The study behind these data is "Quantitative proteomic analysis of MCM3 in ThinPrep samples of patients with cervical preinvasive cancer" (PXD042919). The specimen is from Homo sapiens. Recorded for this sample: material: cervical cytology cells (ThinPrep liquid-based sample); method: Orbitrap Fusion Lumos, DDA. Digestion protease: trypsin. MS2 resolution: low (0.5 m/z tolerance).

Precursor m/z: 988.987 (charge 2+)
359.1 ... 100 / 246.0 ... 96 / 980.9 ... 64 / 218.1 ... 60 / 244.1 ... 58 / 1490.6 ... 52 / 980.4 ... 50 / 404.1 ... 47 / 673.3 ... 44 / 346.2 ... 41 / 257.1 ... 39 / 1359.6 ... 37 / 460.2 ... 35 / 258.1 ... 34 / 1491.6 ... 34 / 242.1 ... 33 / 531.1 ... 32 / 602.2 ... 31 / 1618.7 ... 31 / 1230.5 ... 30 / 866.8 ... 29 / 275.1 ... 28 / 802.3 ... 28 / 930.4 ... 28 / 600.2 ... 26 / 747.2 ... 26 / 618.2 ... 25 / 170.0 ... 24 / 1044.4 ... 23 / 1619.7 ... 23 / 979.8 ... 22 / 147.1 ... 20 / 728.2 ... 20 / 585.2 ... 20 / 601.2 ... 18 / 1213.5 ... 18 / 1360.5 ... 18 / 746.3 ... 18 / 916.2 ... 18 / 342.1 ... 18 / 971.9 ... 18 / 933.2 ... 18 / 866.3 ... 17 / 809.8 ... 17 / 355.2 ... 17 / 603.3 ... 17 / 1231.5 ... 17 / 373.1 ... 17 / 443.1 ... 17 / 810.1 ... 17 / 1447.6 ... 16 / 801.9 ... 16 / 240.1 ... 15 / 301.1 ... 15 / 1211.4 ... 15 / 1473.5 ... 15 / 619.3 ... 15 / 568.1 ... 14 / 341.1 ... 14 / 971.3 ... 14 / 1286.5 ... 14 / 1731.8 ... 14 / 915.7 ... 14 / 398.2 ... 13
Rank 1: NMLKMEWNKEAAANAQK [0.99]
Modifications: none
Calculated mass: 1975.9608 Da
Explained intensity: 71%
Backbone bonds with an ion: 15 of 16
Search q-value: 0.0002
Source protein: Cysteine-rich secretory protein 3 (CRISP3, P54108)
Protein positions: 59-75
Taxon: Homo sapiens
Identified fragments: 147.1 (y1 +K) | 275.1 (y2 +Q) | 346.2 (y3 +A) | 460.2 (y4 +N) | 531.1 (y5 +A) | 602.2 (y6 +A) | 673.3 (y7 +A) | 802.3 (y8 +E) | 930.4 (y9 +K) | 1044.4 (y10 +N) | 1230.5 (y11 +W) | 1359.6 (y12 +E) | 1490.6 (y13 +M) | 746.3 (y13 2+) | 1618.7 (y14 +K) | 809.8 (y14 2+) | 1731.8 (y15 +L) | 866.8 (y15 2+) | 246.0 (b2 +NM) | 359.1 (b3 +L) | 618.2 (b5 +KM) | 747.2 (b6 +E) | 933.2 (b7 +W) | 257.1 (y2-H2O) | 443.1 (y4-NH3) | 585.2 (y6-NH3) | 1213.5 (y11-NH3) | 1473.5 (y13-NH3) | 341.1 (b3-H2O) | 342.1 (b3-NH3) | 600.2 (b5-H2O) | 916.2 (b7-NH3) | 1286.5 (b10-H2O) | 218.1 (a2) | 980.4 (precursor-H2O 2+) | 980.9 (precursor-NH3 2+) | 1231.5 (y11 M+1) | 1360.5 (y12 M+1) | 1491.6 (y13 M+1) | 1619.7 (y14 M+1)